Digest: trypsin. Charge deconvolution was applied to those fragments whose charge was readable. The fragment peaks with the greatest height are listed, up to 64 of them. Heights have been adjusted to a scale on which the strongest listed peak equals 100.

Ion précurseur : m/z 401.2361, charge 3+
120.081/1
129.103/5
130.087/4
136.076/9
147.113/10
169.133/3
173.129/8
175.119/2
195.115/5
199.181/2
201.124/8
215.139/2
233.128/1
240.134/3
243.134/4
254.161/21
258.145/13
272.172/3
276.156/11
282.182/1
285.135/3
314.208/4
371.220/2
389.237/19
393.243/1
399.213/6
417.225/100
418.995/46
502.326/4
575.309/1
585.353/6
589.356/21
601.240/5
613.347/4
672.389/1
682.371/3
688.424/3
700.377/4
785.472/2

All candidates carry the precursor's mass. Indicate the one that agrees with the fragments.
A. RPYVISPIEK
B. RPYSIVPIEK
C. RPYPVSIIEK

C; RPYPVSIIEK. Count the b and y ions that match: 7 for A, 8 for B and 12 for C.

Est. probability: 99%
Peaks accounted for: [(129.103, "y1-18"), (130.087, "y1-17"), (136.076, "immonium Y"), (147.113, "y1"), (173.129, "int(SI-28)"), (201.124, "int(SI)"), (215.139, "int(IE-28)"), (243.134, "int(IE)"), (254.161, "b2"), (258.145, "y2-18"), (276.156, "y2"), (314.208, "int(SII)"), (389.237, "y3"), (393.243, "y7^2"), (399.213, "b3-18"), (417.225, "b3"), (502.326, "y4"), (585.353, "a5"), (589.356, "y5"), (613.347, "b5"), (682.371, "b6-18"), (688.424, "y6"), (700.377, "b6"), (785.472, "y7")]